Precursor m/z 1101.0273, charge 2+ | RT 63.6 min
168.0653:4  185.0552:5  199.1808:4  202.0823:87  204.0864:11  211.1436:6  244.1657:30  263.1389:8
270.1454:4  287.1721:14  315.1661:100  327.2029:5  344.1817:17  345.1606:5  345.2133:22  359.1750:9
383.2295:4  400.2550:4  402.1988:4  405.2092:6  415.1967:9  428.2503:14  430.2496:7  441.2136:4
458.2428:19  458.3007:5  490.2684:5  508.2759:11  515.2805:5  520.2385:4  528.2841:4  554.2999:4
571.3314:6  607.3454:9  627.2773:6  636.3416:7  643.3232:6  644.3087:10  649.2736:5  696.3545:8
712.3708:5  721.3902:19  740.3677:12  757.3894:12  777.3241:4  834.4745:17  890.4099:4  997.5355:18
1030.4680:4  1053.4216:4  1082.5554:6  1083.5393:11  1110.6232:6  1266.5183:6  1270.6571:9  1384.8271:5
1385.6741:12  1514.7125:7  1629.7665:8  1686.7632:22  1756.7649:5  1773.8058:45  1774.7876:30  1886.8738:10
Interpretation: SNIISGDEDC[+57.0215]LYLNVYTPK
Confidence: high
PTMs: carbamidomethylation on C10 | Theoretical neutral mass: 2200.0358 Da | Error: +1.9 ppm | Share of listed intensity explained: 64% | Backbone bonds with an ion: 16 of 18 | From protein: Carboxylic ester hydrolase (PSYICH_LOCUS3523, A0A9P0CM68) | Position in protein: 95-113 | Protein's organism: Psylliodes chrysocephalus | Stretches of unproven order: S1-N2, P18-K19
Annotation: 315.1661: b3; 202.0823: b2; 1773.8058: y15; 244.1657: y2; 345.2133: y3; 1686.7632: y14; 721.3902: y6; 997.5355: y8; 834.4745: y7; 287.1721: a3; 428.2503: b4; 1385.6741: y11; 508.2759: y4; 1886.8738: y16; 607.3454: y5; 1270.6571: y10; 263.1389: internal-VY; 1629.7665: y13; 1514.7125: y12; 1110.6232: y9; 515.2805: b5; 327.2029: y3-H2O; 1756.7649: y15-NH3; 490.2684: y4-H2O; 185.0552: b2-NH3; 400.2550: a4; 554.2999: b6-H2O

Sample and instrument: The material is from Psylliodes chrysocephalus. Sample conditions: material: whole body, adult females (pool of 4). Digest: trypsin. Instrument = Q Exactive; fragmentation = HCD.